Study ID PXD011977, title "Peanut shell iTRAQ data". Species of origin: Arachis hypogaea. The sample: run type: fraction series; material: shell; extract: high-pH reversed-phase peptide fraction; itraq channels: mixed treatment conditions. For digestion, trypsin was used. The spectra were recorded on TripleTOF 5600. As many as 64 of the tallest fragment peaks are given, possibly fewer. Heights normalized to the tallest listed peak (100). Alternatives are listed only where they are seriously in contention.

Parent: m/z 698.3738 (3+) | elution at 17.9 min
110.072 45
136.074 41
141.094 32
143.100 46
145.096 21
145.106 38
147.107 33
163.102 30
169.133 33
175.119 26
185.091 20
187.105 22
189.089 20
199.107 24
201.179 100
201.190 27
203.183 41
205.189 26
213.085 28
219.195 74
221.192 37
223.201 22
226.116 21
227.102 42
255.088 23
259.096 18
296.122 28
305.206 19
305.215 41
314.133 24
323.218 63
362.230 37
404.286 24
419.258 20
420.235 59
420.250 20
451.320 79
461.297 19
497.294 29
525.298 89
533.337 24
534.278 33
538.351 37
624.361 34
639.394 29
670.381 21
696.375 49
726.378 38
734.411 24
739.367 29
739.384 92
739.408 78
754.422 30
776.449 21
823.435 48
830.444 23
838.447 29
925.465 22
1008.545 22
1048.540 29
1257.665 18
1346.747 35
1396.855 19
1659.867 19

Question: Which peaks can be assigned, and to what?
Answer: 451.320 y1 +K[+304.2054]; 538.351 y2 +S; 639.394 y3 +T; 754.422 y4 +D; 362.230 b1 +[+304.2054]-G; 525.298 b2 +Y; 624.361 b3 +V; 739.384 b4 +D; 838.447 b5 +V; 726.378 y11-18^2+; 1008.545 b7-18; 497.294 a2; 136.074 imm(Y)

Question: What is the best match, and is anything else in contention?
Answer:
1. [+304.2054]-GYVDVSTVDVDTSK[+304.2054], 99%

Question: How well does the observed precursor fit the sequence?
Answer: The computed m/z is 698.3789; the error is therefore -7.3 ppm.

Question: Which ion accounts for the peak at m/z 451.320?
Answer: The signal at m/z 451.320 is annotated y1: the last residue (K), charge 1+.